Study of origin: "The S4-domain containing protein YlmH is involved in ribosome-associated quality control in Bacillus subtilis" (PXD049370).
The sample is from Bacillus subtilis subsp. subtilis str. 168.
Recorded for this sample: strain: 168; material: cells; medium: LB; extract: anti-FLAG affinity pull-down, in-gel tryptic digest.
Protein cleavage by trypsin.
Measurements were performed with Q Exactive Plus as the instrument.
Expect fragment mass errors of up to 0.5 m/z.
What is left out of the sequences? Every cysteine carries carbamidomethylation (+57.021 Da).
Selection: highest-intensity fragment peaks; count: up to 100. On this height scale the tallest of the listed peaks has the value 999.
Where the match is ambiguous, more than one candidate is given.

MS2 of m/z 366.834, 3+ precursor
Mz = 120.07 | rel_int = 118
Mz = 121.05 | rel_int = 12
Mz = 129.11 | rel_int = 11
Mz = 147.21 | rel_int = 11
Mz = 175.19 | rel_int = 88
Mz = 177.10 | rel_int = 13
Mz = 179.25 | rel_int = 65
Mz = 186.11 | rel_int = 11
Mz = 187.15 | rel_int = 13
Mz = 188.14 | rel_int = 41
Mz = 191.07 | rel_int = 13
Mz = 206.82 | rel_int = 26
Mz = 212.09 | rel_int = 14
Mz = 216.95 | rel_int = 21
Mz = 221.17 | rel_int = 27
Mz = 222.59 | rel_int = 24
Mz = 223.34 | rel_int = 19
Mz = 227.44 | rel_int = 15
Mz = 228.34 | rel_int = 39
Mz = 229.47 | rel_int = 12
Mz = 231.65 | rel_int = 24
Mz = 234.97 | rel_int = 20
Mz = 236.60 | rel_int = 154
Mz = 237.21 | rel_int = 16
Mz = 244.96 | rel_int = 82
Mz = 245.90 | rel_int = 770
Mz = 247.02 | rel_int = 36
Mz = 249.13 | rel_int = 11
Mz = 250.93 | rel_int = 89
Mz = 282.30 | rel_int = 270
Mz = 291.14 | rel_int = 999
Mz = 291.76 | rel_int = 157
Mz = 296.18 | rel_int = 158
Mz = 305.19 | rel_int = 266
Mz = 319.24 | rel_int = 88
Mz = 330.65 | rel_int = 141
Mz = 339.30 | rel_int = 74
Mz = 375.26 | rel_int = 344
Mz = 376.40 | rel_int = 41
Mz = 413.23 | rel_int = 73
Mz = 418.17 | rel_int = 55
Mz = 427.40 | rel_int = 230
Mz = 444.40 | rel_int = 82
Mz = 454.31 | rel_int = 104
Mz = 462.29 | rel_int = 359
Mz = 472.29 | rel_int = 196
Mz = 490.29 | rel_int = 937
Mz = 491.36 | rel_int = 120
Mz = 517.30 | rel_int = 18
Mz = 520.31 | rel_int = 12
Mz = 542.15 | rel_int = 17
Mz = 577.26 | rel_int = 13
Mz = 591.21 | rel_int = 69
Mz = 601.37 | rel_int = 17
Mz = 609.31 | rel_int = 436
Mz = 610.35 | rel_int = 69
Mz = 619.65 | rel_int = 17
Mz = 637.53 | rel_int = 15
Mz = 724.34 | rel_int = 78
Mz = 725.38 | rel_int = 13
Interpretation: KM(+15.99)EGFDEAR (0.99)
Modified residues: oxidation on M2
Bond coverage: 5 of 8
Source protein: Ribosomal silencing factor RsfS (rsfS, P54457)
Taxon: Bacillus subtilis
Measured neutral mass: 1097.480 Da
Peak identities:
120.07	immonium F
175.19	y1
188.14	y3^2
231.65	b4^2
245.90	y4^2
296.18	b5-H2O^2
305.19	b5^2
319.24	y5^2
375.26	y3
376.40	y3 M+1
427.40	b7^2
462.29	b4
472.29	y4-H2O
490.29	y4
491.36	y4 M+1
609.31	b5
610.35	b5 M+1
724.34	b6
725.38	b6 M+1